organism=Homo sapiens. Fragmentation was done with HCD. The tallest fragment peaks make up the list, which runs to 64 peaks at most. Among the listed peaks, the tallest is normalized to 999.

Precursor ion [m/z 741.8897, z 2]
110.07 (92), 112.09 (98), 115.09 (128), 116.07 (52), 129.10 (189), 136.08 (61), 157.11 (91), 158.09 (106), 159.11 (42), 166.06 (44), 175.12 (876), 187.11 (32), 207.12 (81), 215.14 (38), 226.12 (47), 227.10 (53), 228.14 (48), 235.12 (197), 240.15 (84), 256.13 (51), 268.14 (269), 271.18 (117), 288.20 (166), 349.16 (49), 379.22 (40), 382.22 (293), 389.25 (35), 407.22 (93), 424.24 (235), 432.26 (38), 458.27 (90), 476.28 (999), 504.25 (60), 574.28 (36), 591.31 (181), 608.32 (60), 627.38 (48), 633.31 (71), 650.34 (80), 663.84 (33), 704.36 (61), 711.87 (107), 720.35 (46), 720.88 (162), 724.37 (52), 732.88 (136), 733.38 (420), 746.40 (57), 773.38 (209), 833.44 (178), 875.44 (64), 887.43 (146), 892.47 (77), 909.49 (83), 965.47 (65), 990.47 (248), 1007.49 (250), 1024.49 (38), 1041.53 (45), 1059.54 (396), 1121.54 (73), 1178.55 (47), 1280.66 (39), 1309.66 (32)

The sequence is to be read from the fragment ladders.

Precursor at m/z 741.8897 and 2+, hence neutral mass 1481.765 Da.

From a start of water plus a proton (19.018), the y ions read from the C-terminal end:
y1 175.12: +156.10 = R
y2 288.20: +113.08 = L/I
y3 389.25: +101.05 = T
y4 476.28: +87.03 = S
y5 591.31: +115.03 = D
y6 720.35: +129.04 = E
y7 833.44: +113.09 = L/I
y9 1059.54: +226.10 = perhaps E + P (order unknown)
Going from the last y ion to the whole peptide (MH+): 423.23 = an unresolved gap

The b-ion series, read from the N-terminus, with a start of 1.007 (one proton):
b ion 268.14: +267.13 = an unresolved gap
b ion 424.24: +156.10 = R
b ion 650.34: +226.10 = perhaps E + P (order unknown)
b ion 892.47: +242.13 = perhaps E + L/I, or K + N (order unknown)
b ion 1007.49: +115.02 = D

Combined: [267.13]R[226.10]LEDSTLR. These steps give only the mass of each gap. Mass does not tell L from I, so L stands for either.

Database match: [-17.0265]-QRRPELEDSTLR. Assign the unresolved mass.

267.13 = [-17.0265]-QR (calculated 267.133)
226.10 = PE (calculated 226.095)
The whole peptide comes to 1481.759 Da, against 1481.765 measured.

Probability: 99%
Labelled peaks: R-17 immonium 112.09, y1-18 157.11, y1-17 158.09, y1 175.12, internal TL 215.14, internal PE 227.10, a2 240.15, b2 268.14, y2-17 271.18, y2 288.20, y3 389.25, b3-17 407.22, b3 424.24, y4-18 458.27, y4 476.28, b8^2 504.25, y5-17 574.28, y5 591.31, y10^2 608.32, b5-17 633.31, b5 650.34, y6 720.35, precursor-18^2 732.88, precursor-17^2 733.38, b6-17 746.40, y7 833.44, b7-17 875.44, b7 892.47, b8-17 990.47, b8 1007.49, y9-18 1041.53, y9 1059.54, b10-17 1178.55